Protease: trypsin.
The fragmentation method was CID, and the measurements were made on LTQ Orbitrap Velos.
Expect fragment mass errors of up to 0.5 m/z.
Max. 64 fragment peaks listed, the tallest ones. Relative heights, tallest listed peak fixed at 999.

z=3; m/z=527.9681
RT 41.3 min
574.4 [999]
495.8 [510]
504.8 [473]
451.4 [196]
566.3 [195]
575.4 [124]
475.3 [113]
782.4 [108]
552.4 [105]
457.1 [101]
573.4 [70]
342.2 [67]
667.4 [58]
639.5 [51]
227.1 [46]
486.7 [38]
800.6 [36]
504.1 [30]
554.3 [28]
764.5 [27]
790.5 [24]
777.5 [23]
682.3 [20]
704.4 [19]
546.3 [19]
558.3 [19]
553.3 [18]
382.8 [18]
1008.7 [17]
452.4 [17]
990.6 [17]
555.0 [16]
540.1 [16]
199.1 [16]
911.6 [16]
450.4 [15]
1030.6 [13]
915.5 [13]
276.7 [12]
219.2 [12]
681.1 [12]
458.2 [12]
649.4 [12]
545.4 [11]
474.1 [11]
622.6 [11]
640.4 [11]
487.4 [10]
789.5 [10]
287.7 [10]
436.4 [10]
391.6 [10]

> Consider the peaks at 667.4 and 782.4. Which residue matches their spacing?
The interval measures 115.0 and matches aspartate (D), residue mass 115.0.

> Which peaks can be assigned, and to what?
y1 +K[iTRAQ8plex] at 451.4 | y2 +T at 552.4 | y3 +D at 667.4 | y4 +D at 782.4 | y6²⁺ +PE at 504.8 | y7²⁺ +V at 554.3 | b2 +[iTRAQ8plex]-GL at 475.3 | b3 +V at 574.4 | b5 +PE at 800.6 | b8²⁺ +DDT at 566.3 | y4-H2O at 764.5 | y6-H2O²⁺ at 495.8 | y1 13C at 452.4 | y2 13C at 553.3 | b3 13C at 575.4

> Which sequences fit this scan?
[iTRAQ8plex]-GLVPEDDTK[iTRAQ8plex]
Confidence: 99%

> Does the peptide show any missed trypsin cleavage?
Missed sites: 0.

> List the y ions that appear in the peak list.
y1, y2, y3, y4, y6 and y7.

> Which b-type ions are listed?
b2, b3, b5 and b8.

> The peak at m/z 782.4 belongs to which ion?
The ion y4 accounts for m/z 782.4: the last 4 residues (DDTK), charge 1+.